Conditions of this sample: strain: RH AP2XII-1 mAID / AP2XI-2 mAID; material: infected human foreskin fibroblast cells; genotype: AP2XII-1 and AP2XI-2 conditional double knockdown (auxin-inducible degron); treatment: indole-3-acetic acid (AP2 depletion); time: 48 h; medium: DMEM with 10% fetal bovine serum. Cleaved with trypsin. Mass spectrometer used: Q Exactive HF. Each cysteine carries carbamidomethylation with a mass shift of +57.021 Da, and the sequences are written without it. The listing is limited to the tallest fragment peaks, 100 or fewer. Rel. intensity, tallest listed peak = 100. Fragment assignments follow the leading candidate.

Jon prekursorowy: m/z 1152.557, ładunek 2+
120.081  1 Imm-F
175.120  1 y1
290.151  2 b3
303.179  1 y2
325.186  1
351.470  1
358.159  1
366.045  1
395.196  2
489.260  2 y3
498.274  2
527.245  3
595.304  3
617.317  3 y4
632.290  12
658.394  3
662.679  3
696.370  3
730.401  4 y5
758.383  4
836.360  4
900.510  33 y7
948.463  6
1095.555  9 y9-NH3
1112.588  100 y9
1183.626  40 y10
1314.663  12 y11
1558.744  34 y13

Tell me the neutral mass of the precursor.
It comes to 2303.099 Da, via (m/z − 1.00728) × 2.

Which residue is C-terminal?
That is arginine (R).

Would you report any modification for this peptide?
No, none.

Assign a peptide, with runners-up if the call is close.
AAFLDDLEDMAPDGLIQWQR, confident